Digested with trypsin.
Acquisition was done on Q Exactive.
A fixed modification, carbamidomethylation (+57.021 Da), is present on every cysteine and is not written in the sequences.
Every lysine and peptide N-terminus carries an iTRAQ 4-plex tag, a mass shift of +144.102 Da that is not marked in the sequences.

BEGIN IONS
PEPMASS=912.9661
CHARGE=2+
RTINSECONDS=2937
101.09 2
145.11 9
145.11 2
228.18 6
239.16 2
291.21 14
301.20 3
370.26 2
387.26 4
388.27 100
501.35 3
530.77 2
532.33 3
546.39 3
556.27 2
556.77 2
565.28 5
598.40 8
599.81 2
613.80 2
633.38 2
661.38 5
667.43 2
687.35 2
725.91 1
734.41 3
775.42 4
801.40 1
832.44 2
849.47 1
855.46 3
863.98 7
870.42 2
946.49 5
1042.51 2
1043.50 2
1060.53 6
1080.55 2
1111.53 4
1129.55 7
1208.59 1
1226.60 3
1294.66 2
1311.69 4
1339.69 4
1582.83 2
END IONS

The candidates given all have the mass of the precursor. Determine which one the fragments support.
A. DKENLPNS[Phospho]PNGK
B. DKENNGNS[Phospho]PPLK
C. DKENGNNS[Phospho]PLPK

C fits best. Matching b and y ions: 4 for A, 9 for B and 11 for C.

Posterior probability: 0.99
Peaks accounted for: 145.11 cleaved tag, 291.21 y1, 370.26 y2-H2O, 388.27 y2, 501.35 y3, 530.77 b7++, 532.33 b2, 565.28 b8-H3PO4++, 598.40 y4, 613.80 b9-H3PO4++, 633.38 a3, 661.38 b3, 667.43 y5-H3PO4, 734.41 y11-H3PO4++, 775.42 b4, 832.44 b5, 863.98 prec-H3PO4++, 946.49 b6, 1042.51 b7-H2O, 1043.50 b7-NH3, 1060.53 b7, 1129.55 b8-H3PO4, 1226.60 b9-H3PO4, 1339.69 b10-H3PO4